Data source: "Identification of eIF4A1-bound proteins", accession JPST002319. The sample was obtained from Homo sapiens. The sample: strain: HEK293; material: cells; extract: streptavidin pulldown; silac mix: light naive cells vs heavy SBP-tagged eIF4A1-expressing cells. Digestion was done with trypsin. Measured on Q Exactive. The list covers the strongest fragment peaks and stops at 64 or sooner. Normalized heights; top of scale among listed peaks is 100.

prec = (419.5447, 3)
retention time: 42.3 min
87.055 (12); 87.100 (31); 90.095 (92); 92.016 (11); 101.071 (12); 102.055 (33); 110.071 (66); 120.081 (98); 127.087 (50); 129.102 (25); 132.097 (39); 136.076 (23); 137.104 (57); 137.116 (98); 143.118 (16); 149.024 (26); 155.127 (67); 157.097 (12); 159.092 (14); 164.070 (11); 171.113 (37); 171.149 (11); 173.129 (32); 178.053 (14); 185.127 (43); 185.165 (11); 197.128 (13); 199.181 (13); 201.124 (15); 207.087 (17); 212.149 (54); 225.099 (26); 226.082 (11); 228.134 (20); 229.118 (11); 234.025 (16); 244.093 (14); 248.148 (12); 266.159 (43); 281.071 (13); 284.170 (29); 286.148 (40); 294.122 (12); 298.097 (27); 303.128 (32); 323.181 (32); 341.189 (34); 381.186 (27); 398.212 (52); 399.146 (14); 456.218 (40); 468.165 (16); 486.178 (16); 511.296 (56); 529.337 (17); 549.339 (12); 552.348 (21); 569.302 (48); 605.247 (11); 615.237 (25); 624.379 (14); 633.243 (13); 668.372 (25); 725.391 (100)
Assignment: TC[Carbamidomethyl]HSFIINEK[Label:13C(6)15N(2)] (99%)
PTMs: carbamidomethylation on C2 and a heavy SILAC label on K10; Formula: C48[13C]6H85N13[15N]2O17S; Calculated mass: 1255.6111 Da; Matched intensity: 36%; Bonds covered: 7 of 9; Measured neutral mass: 1255.612 Da
Marked peaks: 155.13 y1 +K[Label:13C(6)15N(2)], 284.17 y2 +E, 398.21 y3 +N, 511.30 y4 +I, 624.38 y5 +I, 399.15 b3 +TC[Carbamidomethyl]H, 486.18 b4 +S, 633.24 b5 +F, 137.12 y1-H2O, 266.16 y2-H2O, 381.19 y3-NH3, 468.17 b4-H2O, 615.24 b5-H2O, 605.25 a5, 87.06 Imm-N, 102.06 Imm-E, 110.07 Imm-H, 120.08 Imm-F